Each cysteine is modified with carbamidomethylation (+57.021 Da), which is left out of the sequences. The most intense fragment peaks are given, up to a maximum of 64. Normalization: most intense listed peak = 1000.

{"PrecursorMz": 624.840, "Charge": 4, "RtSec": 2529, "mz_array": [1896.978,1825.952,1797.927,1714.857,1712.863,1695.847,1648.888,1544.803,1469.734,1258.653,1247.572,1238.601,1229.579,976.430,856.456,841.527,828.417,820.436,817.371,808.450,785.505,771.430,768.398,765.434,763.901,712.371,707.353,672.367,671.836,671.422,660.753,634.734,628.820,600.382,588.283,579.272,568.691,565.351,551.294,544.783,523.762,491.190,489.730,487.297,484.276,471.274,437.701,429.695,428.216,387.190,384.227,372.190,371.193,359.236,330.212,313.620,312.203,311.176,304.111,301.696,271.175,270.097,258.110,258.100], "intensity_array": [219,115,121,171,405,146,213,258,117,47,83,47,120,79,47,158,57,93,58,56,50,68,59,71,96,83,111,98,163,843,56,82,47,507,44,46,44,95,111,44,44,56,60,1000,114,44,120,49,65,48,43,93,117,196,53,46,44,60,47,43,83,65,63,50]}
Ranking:
1. DAALLGPVTHHMNLGQGLAIQALR - fairly confident, 90%
Modified residues: none
Theoretical neutral mass: 2495.3431 Da
Intensity explained: 51%
Backbone bonds with an ion: 9 of 23
From protein: Beta-glucosidase (CCNA_02220, A0A0H3C9V1)
Organism: Caulobacter vibrioides
Measured neutral mass: 2495.331 Da
Order not shown by the fragments: D1-A3, G6-Q16, A22-R24
Fragment assignments: 359.236 = y3 +ALR, 487.297 = y4 +Q, 600.382 = y5 +I, 671.422 = y6 +A, 841.527 = y8 +GL, 258.110 = b3 +DAA, 371.193 = b4 +L, 484.276 = b5 +L, 828.417 = b16 2+, 1712.863 = b17 +G, 1825.952 = b18 +L, 1896.978 = b19 +A, 271.175 = y2-NH3, 1695.847 = b17-NH3, 384.227 = internal-AIQA

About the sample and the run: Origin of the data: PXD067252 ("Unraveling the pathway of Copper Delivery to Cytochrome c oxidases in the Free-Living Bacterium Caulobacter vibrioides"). The sample was prepared from Caulobacter vibrioides NA1000. Recorded for this sample: strain: NA1000; material: whole cells. The peptides come from proteins digested with trypsin. Data were collected on timsTOF Pro.